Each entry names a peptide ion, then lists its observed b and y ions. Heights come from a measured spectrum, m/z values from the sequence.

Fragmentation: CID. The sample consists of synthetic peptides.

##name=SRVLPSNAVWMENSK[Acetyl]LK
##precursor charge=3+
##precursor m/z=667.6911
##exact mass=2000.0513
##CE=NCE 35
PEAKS
215.6548;1(y3++)  228.6501;1(b4++)  244.1404;2(b2)  260.1969;7(y2)  277.1765;2(b5++)  316.1923;2(y5++)
343.2088;2(b3)  377.7140;3(b7++)  380.7136;2(y6++)  413.2325;39(b8++)  430.3024;15(y3)  446.2339;10(y7++)
456.2929;9(b4)  462.7667;62(b9++)  517.3344;16(y4)  539.2735;84(y8++)  553.3456;6(b5)  555.8063;72(b10++)
588.8077;16(y9++)  621.3266;65(b11++)  624.3263;11(y10++)  631.3774;40(y5)  640.3777;33(b6)  681.3477;2(y11++)
685.8479;28(b12++)  724.8638;1(y12++)  742.8694;23(b13++)  754.4206;2(b7)  760.4199;58(y6)  773.3901;6(y13++)
786.3854;40(b14++)  825.4577;35(b8)  829.9322;6(y14++)  871.4382;34(b15++)  879.4664;9(y15++)  891.4604;43(y7)
924.5261;66(b9)  927.9802;100(b16++)  957.5169;2(y16++)  1077.5398;55(y8)  1110.6055;10(b10)  1176.6082;3(y9)
1241.6460;1(b11)

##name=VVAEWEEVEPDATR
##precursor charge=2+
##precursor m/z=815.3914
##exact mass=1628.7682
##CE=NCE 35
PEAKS
270.1812;1(b3)  276.1666;2(y2)  347.2037;5(y3)  399.2238;4(b4)  462.2307;1(y4)  559.2834;100(y5)
585.3031;7(b5)  616.2831;4(y10++)  680.8044;2(y11++)  688.3260;70(y6)  714.3457;11(b6)  716.3230;10(y12++)
765.8572;1(y13++)  787.3945;25(y7)  843.3883;19(b7)  916.4371;26(y8)  942.4567;44(b8)  1045.4796;30(y9)
1071.4993;66(b9)  1168.5521;2(b10)  1231.5590;19(y10)  1283.5790;2(b11)  1354.6161;3(b12)  1360.6016;4(y11)
1431.6387;5(y12)  1455.6638;3(b13)

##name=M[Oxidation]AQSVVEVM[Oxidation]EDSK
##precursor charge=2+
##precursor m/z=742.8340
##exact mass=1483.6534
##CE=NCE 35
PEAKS
219.0798;4(b2)  234.1448;3(y2)  347.1384;20(b3)  349.1718;3(y3)  434.1704;4(b4)  478.2144;9(y4)
533.2388;18(b5)  569.7684;1(y10++)  625.2498;34(y5)  632.3073;18(b6)  633.7977;8(y11++)  724.3182;27(y6)
761.3498;5(b7)  853.3608;53(y7)  860.4182;11(b8)  952.4292;100(y8)  1007.4536;5(b9)  1051.4976;15(y9)
1136.4962;3(b10)  1138.5297;34(y10)  1251.5232;6(b11)  1266.5883;9(y11)  1338.5552;3(b12)